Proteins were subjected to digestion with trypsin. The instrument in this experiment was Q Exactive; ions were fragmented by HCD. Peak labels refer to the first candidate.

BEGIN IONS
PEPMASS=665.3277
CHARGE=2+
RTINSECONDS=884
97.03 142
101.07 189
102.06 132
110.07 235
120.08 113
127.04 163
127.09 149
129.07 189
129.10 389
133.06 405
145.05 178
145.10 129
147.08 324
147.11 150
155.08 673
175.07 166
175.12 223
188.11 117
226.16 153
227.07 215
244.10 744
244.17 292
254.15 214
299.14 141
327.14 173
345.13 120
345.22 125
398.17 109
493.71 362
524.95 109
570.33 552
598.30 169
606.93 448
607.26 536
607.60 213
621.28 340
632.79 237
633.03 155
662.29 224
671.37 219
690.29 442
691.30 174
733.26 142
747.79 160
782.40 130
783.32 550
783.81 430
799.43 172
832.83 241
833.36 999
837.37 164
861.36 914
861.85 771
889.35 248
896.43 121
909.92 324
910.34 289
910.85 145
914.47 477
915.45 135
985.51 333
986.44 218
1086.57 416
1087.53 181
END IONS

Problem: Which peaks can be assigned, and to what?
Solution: 147.11 (y(1)+), 244.17 (y(2)+), 345.22 (y(3)+), 570.33 (y(6)+), 671.37 (y(7)+), 799.43 (y(8)+), 914.47 (y(9)+), 985.51 (y(10)+), 1086.57 (y(11)+), 244.10 (b(2)+), 345.13 (b(3)+), 129.10 (y(1)-H2O+), 226.16 (y(2)-H2O+), 782.40 (y(8)-NH3+), 896.43 (y(9)-H2O+), 227.07 (b(2)-NH3+), 327.14 (b(3)-H2O+), 398.17 (b(4)-H2O+), 101.07 (Imm-Q)

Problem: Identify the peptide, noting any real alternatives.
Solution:
1) DQTADQTPGATPK: 99%